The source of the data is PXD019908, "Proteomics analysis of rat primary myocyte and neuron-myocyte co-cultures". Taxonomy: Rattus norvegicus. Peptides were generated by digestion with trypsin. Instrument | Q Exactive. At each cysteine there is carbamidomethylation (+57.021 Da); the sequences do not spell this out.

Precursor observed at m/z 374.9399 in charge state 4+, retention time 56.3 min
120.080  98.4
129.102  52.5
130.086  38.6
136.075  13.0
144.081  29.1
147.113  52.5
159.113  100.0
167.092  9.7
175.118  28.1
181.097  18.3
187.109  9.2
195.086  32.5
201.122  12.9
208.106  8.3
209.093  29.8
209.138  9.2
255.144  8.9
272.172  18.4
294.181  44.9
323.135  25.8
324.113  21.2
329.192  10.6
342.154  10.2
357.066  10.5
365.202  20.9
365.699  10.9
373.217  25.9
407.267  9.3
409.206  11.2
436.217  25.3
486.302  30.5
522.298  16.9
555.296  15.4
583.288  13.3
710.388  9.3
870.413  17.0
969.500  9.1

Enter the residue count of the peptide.
The peptide is 13 residues long.

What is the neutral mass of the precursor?
1495.730 Da, where the mass equals 4 times (m/z − 1.00728).

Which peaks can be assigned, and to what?
Imm-F = 120.08; a2 = 159.11; int(GH-CO) = 167.09; y1 = 175.12; b2 = 187.11; int(GH) = 195.09; y2-NH3 = 255.14; y2 = 272.17; int(FGH) = 342.15; y3 = 373.22; b11 3+ = 409.21; y4 = 486.30; y6 = 710.39; y7 = 870.41; y8 = 969.50

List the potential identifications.
SVFGHVCSHLTPR, 99%

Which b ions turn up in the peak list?
b2 and b11.

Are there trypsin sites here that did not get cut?
There are none.

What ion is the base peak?
The peak at m/z 159.113 belongs to a2, i.e. the first 2 residues (SV), charge 1+, minus CO.